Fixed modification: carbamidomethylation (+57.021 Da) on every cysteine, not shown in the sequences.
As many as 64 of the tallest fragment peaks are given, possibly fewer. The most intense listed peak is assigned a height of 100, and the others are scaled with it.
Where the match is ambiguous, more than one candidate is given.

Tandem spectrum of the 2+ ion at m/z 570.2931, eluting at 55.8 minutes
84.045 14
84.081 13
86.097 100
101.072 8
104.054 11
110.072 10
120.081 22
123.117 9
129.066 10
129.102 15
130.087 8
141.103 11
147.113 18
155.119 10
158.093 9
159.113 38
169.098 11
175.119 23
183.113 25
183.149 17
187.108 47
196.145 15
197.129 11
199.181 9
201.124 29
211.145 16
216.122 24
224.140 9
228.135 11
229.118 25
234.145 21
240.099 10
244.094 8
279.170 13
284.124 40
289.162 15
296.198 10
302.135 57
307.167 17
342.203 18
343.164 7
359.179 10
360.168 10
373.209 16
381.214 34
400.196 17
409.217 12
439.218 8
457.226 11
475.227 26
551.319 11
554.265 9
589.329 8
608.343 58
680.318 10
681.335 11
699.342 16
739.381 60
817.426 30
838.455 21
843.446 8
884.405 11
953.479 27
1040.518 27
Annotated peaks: 147.113 (y1 +K), 234.145 (y2 +S), 381.214 (y3 +F), 551.319 (y5 +GL), 608.343 (y6 +G), 739.381 (y7 +M), 838.455 (y8 +V), 953.479 (y9 +D), 1040.518 (y10 +S), 187.108 (b2 +VS), 302.135 (b3 +D), 129.102 (y1-H2O), 130.087 (y1-NH3), 169.098 (b2-H2O), 284.124 (b3-H2O), 159.113 (a2), 228.135 (GGL internal), 84.081 (immonium K-NH3), 86.097 (immonium L/I), 104.054 (immonium M), 120.081 (immonium F)
Call: VSDVMGGLFSK [99%]
PTMs: none
Molecular formula: C50H82N12O16S
Calculated mass: 1138.5692 Da
Explained intensity: 52%
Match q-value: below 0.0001

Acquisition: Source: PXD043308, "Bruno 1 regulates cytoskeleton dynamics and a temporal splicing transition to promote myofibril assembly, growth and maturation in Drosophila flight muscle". The material is from Drosophila melanogaster. Experimental condition: material: flight muscle. Proteins were proteolysed with trypsin. Instrument: Q Exactive HF; fragmentation: HCD.